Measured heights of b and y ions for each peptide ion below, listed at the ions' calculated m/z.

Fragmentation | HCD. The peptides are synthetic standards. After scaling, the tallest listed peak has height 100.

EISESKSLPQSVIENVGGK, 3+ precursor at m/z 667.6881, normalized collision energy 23
147.113 4 y1
204.134 1 y2
243.134 18 b2
261.156 6 y3
358.701 5 y7^2
408.235 5 y8^2
451.751 5 y9^2
474.267 6 y5
550.285 6 b10^2
564.306 44 y11^2
593.801 8 b11^2
603.310 29 y6
643.335 6 b12^2
674.336 2 b6
699.877 2 b13^2
716.394 69 y7
728.412 6 y14^2
771.928 14 y15^2
815.462 16 y8
821.420 3 b15^2
836.449 10 y16^2
870.954 5 b16^2
874.452 13 b8
879.965 100 y17^2
902.494 33 y9
1030.553 3 y10
1127.605 5 y11
1186.595 3 b11

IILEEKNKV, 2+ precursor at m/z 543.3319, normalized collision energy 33
118.086 8 y1
227.175 55 b2
360.224 12 y3
430.248 26 y7^2
486.790 12 y8^2
488.319 9 y4
617.362 24 y5
746.404 37 y6
859.488 100 y7
972.572 17 y8

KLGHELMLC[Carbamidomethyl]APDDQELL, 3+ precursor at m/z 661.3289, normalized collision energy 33
132.102 100 y1
242.186 4 b2
245.186 68 y2
299.208 2 b3
339.700 7 b6^2
405.221 16 b7^2
436.267 11 b4
461.763 18 b8^2
541.778 28 b9^2
565.309 13 b5
577.296 54 b10^2
617.314 11 y5
625.823 6 b11^2
678.393 20 b6
683.336 13 b12^2
740.850 42 b13^2
804.879 44 b14^2
809.434 27 b7
869.400 22 b15^2
922.518 23 b8
1082.549 22 b9
1153.586 50 b10

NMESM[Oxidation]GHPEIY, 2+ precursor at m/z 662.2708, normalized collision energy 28
182.081 47 y1
246.091 65 b2
295.165 18 y2
375.133 30 b3
462.165 2 b4
515.192 10 b9^2
521.261 35 y4
539.729 3 y9^2
571.734 5 b10^2
605.249 7 y10^2
658.320 5 y5
715.341 18 y6
803.281 9 b7
862.376 16 y7
949.408 76 y8
1029.376 17 b9
1078.451 100 y9
1142.460 10 b10
1209.491 5 y10

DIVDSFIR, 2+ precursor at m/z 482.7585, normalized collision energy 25
175.119 2 y1
229.118 39 b2
288.203 2 y2
328.187 4 b3
368.703 4 y6^2
425.245 1 y7^2
435.271 2 y3
443.214 1 b4
522.303 19 y4
530.246 1 b5
637.330 52 y5
677.314 1 b6
736.399 100 y6

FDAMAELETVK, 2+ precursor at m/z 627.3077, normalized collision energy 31
147.113 14 y1
246.181 7 y2
263.103 100 b2
334.140 67 b3
347.229 20 y3
465.180 2 b4
476.271 13 y4
496.260 3 y9^2
589.356 21 y5
718.398 30 y6
789.435 84 y7
920.476 37 y8
991.513 51 y9
1106.540 22 y10

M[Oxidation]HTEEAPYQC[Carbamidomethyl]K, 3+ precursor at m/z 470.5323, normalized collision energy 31
147.113 9 y1
285.102 25 b2
307.143 26 y2
322.621 4 b5^2
348.163 100 y5^2
383.681 3 y6^2
386.149 8 b3
435.202 16 y3
515.192 20 b4
598.265 50 y4
644.234 72 b5
695.318 73 y5
715.272 30 b6
766.355 3 y6

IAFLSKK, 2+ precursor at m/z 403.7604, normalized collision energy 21
147.113 6 y1
185.128 59 b2
275.208 2 y2
311.700 21 y5^2
330.708 1 b6^2
332.197 10 b3
347.218 11 y6^2
362.240 13 y3
445.281 2 b4
475.324 19 y4
532.313 1 b5
622.392 100 y5
660.408 1 b6
693.429 53 y6

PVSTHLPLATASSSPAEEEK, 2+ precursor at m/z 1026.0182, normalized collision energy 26
276.155 4 y2
385.208 2 b4
405.198 2 y3
522.267 21 b5
534.241 1 y4
635.351 100 b6
702.330 16 y6
789.362 5 y7
833.918 6 y16^2
845.488 5 b8
876.395 5 y8
884.442 6 y17^2
888.444 4 b18^2
916.525 11 b9
927.958 15 y18^2
952.965 7 b19^2
963.427 8 y9
1034.464 6 y10
1088.610 4 b11
1135.511 10 y11
1175.642 2 b12
1206.548 6 y12
1262.674 2 b13
1349.706 7 b14
1416.685 72 y14
1517.796 1 b16
1529.769 7 y15

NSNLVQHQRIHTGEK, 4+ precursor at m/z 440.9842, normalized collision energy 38
147.113 100 y1
202.082 47 b2
276.155 19 y2
333.177 40 y3
369.200 20 y9^3
434.225 62 y4
444.909 14 y11^3
482.604 9 y12^3
484.767 20 y8^2
553.297 81 y9^2
571.283 24 y5
617.326 23 y10^2
666.860 27 y11^2
840.469 11 y7
968.527 15 y8
1105.586 12 y9

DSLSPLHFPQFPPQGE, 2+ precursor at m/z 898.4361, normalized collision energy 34
148.060 6 y1
203.066 3 b2
205.082 1 y2
316.150 5 b3
333.140 3 y3
403.182 4 b4
430.193 28 y4
500.235 1 b5
527.246 100 y5
561.783 1 b10^2
613.319 2 b6
635.317 2 b11^2
674.314 5 y6
697.349 1 y12^2
732.370 2 b13^2
750.378 16 b7
796.399 5 b14^2
797.407 1 y14^2
897.446 28 b8
899.426 3 y8
994.499 2 b9
1122.558 11 b10
1269.626 12 b11
1366.679 1 b12
1393.690 2 y12

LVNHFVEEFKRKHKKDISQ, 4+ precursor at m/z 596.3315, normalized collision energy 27
147.076 71 y1
213.160 24 b2
234.108 17 y2
327.203 6 b3
464.262 5 b4
472.281 12 y11^3
515.295 9 y12^3
558.309 7 y13^3
590.314 9 y5
591.332 29 y14^3
598.337 4 b14^3
611.330 8 b5
640.355 12 y15^3
641.035 8 b15^3
679.378 11 b16^3
686.041 28 y16^3
700.378 4 b11^2
707.917 8 y11^2
710.398 7 b6
717.073 25 b17^3
724.055 100 y17^3
746.083 86 b18^3
757.078 32 y18^3
764.425 9 b12^2
772.439 10 y12^2
836.960 13 y13^2
839.441 7 b7
886.494 6 y14^2
960.029 8 y15^2
961.050 6 b15^2
968.484 5 b8